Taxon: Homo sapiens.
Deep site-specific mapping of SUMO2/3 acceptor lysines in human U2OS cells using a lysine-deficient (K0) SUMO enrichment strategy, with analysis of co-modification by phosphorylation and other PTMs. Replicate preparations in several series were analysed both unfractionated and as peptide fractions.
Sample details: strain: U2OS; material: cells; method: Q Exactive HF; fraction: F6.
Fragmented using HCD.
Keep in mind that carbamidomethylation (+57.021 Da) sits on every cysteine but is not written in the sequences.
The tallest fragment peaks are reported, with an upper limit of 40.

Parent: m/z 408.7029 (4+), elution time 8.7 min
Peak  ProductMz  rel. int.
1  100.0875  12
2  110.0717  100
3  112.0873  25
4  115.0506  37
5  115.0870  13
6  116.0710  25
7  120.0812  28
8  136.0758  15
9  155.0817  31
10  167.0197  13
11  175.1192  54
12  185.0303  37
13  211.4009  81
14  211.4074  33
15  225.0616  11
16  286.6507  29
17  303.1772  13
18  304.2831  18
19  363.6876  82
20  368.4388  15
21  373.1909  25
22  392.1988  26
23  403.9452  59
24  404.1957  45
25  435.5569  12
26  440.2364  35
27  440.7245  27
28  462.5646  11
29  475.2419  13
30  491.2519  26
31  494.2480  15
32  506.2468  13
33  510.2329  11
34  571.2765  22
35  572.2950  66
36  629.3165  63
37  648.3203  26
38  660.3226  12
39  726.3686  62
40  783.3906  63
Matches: {"[+42.0106]-GPMRGGPGPGPGPYHR": "very high, 99%"}
Mods: acetylation on the N-terminus | Chemical formula: C71H106N24O19S | Calculated monoisotopic mass: 1630.7787 Da | Bonds covered: 8 of 15 | Taxon: Homo sapiens | Neutral mass: 1630.782 Da | Order not fixed by the main ion series: G1-M3, R4-G8, Y14-H15
What each peak is:
m/z 175.1192: y1
m/z 475.2419: y3
m/z 572.2950: y4
m/z 286.6507: y4²⁺
m/z 629.3165: y5
m/z 726.3686: y6
m/z 363.6876: y6²⁺
m/z 783.3906: y7
m/z 392.1988: y7²⁺
m/z 440.7245: y8²⁺
m/z 435.5569: y13³⁺
m/z 404.1957: precursor-H2O⁴⁺
m/z 115.0506: internal GG
m/z 155.0817: internal GP
m/z 110.0717: H immonium
m/z 112.0873: R-NH3 immonium
m/z 136.0758: Y immonium